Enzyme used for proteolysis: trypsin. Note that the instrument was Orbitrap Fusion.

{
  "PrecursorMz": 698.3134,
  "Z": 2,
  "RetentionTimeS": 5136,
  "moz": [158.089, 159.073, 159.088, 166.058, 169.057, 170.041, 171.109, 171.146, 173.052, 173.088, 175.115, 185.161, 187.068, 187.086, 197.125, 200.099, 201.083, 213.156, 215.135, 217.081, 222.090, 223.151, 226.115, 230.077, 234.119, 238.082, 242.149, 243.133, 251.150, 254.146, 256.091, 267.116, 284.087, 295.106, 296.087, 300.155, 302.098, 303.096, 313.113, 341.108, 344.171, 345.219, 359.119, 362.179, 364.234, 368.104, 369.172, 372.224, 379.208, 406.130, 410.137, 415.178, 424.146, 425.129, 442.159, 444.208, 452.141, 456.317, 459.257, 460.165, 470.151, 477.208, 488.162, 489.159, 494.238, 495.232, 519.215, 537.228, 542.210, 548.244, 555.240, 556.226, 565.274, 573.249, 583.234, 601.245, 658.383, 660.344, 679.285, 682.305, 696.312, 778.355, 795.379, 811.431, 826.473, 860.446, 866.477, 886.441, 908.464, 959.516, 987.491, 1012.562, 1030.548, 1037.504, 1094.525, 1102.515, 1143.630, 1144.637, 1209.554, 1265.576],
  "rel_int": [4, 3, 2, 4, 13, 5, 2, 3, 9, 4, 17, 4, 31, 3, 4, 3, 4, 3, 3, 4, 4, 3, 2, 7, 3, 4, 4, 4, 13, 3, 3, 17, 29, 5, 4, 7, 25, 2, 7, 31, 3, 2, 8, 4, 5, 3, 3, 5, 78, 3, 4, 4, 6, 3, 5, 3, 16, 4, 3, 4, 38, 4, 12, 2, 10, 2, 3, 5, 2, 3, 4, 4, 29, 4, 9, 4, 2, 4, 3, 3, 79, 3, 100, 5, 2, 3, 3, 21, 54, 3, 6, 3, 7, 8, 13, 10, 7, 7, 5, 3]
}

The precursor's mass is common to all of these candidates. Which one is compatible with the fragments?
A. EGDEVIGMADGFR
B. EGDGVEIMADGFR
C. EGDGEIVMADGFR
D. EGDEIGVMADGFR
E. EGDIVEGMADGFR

C, i.e. EGDGEIVMADGFR. How many b and y ions match? 7 for A, 9 for B, 13 for C, 9 for D and 8 for E.

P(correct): 99%
Matched peaks:
y7 795.379
y6 696.312
y3 379.208
y8 908.464
b5-H2O 470.151
b4-H2O 341.108
b3-H2O 284.087
y5 565.274
b3 302.098
y10 1094.525
b5 488.162
y4 494.238
b6-H2O 583.234
y9 1037.504
b4 359.119
int(GEI) 300.155
int(GDG) 230.077
y11 1209.554
int(EI) 243.133
a6 573.249
y3-NH3 362.179
int(DGEI) 415.178
b6 601.245
a5 460.165
y4-NH3 477.208
y5-NH3 548.244
b7-H2O 682.305
y6-NH3 679.285
y7-NH3 778.355
Further peaks fit a co-eluting peptide: MYDTPEWEAVR, charge 2, m/z 698.81; its peaks: b3 410.137, y5 660.344, y7 886.441, y8 987.491, y9 1102.515, y10 1265.576